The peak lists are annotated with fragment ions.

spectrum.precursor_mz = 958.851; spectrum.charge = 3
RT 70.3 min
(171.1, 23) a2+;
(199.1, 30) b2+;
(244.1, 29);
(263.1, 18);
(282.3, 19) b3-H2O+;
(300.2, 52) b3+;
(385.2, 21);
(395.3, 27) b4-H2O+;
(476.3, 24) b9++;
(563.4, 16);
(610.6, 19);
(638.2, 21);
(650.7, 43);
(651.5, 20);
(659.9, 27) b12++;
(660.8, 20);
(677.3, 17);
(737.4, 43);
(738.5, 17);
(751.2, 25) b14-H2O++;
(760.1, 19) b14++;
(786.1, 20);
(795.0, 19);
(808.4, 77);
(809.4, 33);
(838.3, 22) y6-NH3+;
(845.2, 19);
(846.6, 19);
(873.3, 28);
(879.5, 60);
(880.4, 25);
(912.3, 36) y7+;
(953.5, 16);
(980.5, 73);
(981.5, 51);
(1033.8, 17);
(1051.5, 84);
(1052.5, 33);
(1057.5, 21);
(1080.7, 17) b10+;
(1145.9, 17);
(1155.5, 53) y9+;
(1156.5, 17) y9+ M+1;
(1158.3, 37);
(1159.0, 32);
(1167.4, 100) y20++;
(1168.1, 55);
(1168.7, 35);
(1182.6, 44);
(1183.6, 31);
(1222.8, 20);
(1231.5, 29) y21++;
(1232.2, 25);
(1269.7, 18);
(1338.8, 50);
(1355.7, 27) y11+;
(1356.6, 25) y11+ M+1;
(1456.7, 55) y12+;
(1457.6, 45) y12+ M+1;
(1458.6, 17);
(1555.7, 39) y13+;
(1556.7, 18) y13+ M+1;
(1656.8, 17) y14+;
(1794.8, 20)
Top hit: VVTLKPTVLEHTVTSLNEGEQYLFR as its M+1 isotope
Est. probability: 85%
Alternatives: anything else, probability 15%
Formula: C130H209N33O40 | Explained intensity: 37% | Backbone bonds with an ion: 12 of 24 | From protein: Titin (TTN, Q8WZ42)

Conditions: Source organism: Homo sapiens. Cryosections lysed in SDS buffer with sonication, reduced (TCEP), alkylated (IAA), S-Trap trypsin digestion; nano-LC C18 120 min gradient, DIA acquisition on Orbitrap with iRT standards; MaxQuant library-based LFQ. Recorded for this sample: material: skeletal muscle biopsy; clinical group: healthy (no neuromuscular disorder); extract: whole tissue protein lysate, tryptic digest. Proteolysis was carried out with trypsin. Tandem mass spectra were obtained on Orbitrap Fusion Lumos by means of HCD fragmentation. Fragment tolerance: 0.5 m/z.